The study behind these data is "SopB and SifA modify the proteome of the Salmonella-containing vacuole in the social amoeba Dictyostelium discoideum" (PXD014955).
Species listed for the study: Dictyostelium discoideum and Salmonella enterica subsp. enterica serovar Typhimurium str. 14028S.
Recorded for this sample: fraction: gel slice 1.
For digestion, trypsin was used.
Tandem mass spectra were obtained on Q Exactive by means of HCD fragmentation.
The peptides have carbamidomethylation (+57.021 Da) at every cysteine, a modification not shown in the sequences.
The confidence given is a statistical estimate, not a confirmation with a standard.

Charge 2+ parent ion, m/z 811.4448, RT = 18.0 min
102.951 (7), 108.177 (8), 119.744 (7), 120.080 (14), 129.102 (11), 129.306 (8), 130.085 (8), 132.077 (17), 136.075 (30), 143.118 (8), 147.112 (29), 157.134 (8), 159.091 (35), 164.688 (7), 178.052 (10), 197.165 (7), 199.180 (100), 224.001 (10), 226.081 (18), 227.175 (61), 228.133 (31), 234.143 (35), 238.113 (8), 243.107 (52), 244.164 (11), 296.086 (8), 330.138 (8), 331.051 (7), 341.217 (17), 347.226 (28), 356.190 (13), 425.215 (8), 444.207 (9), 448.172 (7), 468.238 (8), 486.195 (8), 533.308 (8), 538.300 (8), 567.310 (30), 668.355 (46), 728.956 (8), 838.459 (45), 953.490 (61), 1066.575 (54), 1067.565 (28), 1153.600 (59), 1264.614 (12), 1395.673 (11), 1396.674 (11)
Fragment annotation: 129.102 (y1-H2O+), 130.085 (y1-NH3+), 136.075 (immonium Y), 147.112 (y1+), 199.180 (a2+), 227.175 (b2+), 228.133 (int. LN), 234.143 (y2+), 243.107 (int. NQ), 330.138 (int. NQS), 341.217 (b3+), 347.226 (y3+), 356.190 (int. LNQ), 444.207 (int. QSLD), 468.238 (y9-H2O++), 538.300 (b5-H2O+), 567.310 (y5+), 668.355 (y6+), 838.459 (y8+), 953.490 (y9+), 1066.575 (y10+), 1153.600 (y11+), 1264.614 (y12-NH3+)
Call: ILNQSLDGLTGYLSK (99%)
Calculated mass: 1620.8723 Da; Share of listed intensity explained: 73%; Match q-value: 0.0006; Stretches of unproven order: G8-L9, G11-Y12